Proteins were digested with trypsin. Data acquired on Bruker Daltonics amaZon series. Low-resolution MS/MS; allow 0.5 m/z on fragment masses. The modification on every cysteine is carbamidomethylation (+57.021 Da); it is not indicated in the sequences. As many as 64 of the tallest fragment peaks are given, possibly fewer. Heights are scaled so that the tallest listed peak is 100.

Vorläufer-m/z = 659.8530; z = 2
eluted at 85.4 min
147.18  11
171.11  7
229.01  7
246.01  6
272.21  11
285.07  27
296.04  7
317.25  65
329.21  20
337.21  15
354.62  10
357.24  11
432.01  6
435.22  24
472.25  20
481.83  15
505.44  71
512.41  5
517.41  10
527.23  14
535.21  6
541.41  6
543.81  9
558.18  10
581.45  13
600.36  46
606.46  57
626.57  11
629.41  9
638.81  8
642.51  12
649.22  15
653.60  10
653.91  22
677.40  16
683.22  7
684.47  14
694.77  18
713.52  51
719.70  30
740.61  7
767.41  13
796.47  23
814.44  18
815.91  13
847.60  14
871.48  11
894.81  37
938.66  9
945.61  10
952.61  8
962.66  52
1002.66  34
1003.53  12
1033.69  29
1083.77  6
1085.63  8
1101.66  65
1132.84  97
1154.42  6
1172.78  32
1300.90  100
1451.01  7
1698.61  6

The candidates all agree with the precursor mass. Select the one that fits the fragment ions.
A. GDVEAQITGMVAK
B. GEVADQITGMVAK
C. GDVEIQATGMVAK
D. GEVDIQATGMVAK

The answer is GEVADQITGMVAK, option B.

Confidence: 0.99
Peak identities: 147.18 is y(1), 317.25 is y(3), 329.21 is a(4), 357.24 is b(4), 472.25 is b(5), 481.83 is y(9)(2+), 505.44 is y(5), 517.41 is y(10)(2+), 558.18 is y(11)-H2O(2+), 600.36 is b(6), 606.46 is y(6), 713.52 is b(7), 719.70 is y(7), 796.47 is b(8)-H2O, 814.44 is b(8), 847.60 is y(8), 871.48 is b(9), 945.61 is y(9)-NH3, 962.66 is y(9), 1002.66 is b(10), 1003.53 is b(10) iso1, 1033.69 is y(10), 1083.77 is b(11)-H2O, 1101.66 is b(11), 1132.84 is y(11), 1172.78 is b(12)